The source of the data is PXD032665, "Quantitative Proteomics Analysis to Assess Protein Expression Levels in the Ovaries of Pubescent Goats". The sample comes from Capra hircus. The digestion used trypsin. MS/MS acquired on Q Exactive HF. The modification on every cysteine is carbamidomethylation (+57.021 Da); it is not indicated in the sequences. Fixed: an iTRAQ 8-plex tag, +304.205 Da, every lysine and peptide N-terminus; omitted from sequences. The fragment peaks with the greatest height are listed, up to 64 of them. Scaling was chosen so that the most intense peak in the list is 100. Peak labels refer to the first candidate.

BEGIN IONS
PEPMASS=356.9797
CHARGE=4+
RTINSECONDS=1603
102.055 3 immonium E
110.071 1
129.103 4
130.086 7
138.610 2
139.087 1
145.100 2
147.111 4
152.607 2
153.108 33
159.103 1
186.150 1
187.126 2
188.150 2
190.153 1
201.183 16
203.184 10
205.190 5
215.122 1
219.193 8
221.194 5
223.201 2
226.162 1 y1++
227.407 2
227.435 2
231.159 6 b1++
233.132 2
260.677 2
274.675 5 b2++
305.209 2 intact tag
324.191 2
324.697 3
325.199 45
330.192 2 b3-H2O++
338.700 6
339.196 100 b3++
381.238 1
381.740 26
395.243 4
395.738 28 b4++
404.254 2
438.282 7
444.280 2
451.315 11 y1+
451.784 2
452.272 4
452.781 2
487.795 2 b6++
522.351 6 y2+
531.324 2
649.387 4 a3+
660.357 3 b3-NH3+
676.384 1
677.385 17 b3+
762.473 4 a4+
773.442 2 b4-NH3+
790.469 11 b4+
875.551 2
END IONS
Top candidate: RSELIAK 99%
Calculated mass: 1423.8972 Da; Mass error: -5.3 ppm; Explained intensity: 47%; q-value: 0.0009; Observed mass: 1423.890 Da; Stretches of unproven order: none